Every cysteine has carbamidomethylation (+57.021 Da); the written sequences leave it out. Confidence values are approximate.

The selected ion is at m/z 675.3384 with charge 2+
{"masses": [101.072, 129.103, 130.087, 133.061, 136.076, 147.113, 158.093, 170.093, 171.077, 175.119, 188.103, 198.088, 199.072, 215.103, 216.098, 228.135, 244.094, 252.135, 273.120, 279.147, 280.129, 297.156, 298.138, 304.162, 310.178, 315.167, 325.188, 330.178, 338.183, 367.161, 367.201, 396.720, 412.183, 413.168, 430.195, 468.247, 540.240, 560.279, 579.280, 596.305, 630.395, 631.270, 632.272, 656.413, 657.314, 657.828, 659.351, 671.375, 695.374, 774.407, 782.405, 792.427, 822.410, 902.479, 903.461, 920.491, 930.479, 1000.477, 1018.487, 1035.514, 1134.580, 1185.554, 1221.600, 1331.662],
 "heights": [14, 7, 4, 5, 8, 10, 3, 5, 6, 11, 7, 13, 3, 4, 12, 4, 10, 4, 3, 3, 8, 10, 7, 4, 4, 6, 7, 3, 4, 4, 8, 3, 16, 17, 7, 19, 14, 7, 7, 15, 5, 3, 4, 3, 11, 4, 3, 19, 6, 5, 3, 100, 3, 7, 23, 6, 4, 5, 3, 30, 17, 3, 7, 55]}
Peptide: QSVDQPVQTGYK
Probability: 99%
Other possibilities: none
Chemical formula: C58H92N16O21 | Calculated mass: 1348.6623 Da | Precursor mass error: -0.0 ppm | Bond coverage: 10 of 11 | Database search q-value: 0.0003 | Neutral mass: 1348.662 Da | Residues whose order the peaks leave open: Q1-S2
Fragment assignments: 147.113 = y1, 310.178 = y2, 367.201 = y3, 468.247 = y4, 596.305 = y5, 695.374 = y6, 792.427 = y7, 396.720 = y7 2+, 920.491 = y8, 1035.514 = y9, 1134.580 = y10, 216.098 = b2, 315.167 = b3, 430.195 = b4, 129.103 = y1-H2O, 130.087 = y1-NH3, 579.280 = y5-NH3, 902.479 = y8-H2O, 903.461 = y8-NH3, 1018.487 = y9-NH3, 198.088 = b2-H2O, 199.072 = b2-NH3, 297.156 = b3-H2O, 298.138 = b3-NH3, 412.183 = b4-H2O, 413.168 = b4-NH3, 540.240 = b5-H2O, 1185.554 = b11-H2O, 101.072 = a1, 188.103 = a2, 215.103 = internal VD, 228.135 = internal VQ, 244.094 = internal DQ, 325.188 = internal QPV, 136.076 = imm(Y)

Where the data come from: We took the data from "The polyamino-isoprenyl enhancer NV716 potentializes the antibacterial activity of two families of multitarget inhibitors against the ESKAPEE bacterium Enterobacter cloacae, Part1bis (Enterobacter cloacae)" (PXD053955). This one is from Enterobacter cloacae. Recorded for this sample: strain: ATCC 23355; material: cell lysate; extract: streptavidin enrichment of click-labelled proteins. Cleaved with trypsin. The measurements were made on Q Exactive Plus. Processing: isotope clusters collapsed and converted to charge 1; other peaks left as measured.